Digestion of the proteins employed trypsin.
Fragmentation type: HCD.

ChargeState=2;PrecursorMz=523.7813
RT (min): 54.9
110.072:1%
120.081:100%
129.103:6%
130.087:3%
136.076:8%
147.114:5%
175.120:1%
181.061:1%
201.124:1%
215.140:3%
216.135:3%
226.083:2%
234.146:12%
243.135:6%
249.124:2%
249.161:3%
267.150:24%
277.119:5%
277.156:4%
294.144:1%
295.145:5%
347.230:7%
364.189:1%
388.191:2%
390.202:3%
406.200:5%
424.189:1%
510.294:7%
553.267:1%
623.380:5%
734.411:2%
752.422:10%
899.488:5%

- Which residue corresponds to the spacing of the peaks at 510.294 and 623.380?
  The match is leucine or isoleucine (L/I): gap 113.086, residue mass 113.084.

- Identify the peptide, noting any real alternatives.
  1. FFEIYLSK, probability 99%

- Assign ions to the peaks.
  120.08 (immonium F), 129.10 (y1-H2O), 130.09 (y1-NH3), 136.08 (immonium Y), 147.11 (y1), 201.12 (int(LS)), 215.14 (int(EI-CO)), 216.14 (y2-H2O), 234.15 (y2), 243.14 (int(EI)), 249.12 (int(FE-CO)), 249.16 (int(IY-CO)), 267.15 (a2), 277.12 (int(FE)), 277.16 (int(IY)), 295.15 (b2), 347.23 (y3), 364.19 (int(YLS)), 388.19 (int(EIY-H2O)), 390.20 (int(FEI)), 406.20 (int(EIY)), 424.19 (b3), 510.29 (y4), 553.27 (int(FEIY)), 623.38 (y5), 734.41 (y6-H2O), 752.42 (y6), 899.49 (y7)

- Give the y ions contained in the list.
  y1, y2, y3, y4, y5, y6 and y7.

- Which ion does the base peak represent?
  Peak m/z 120.081 -> immonium F: the immonium ion of phenylalanine.

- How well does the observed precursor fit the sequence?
  The theoretical m/z is 523.7815, which gives an error of -0.4 ppm.

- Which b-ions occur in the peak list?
  b2 and b3.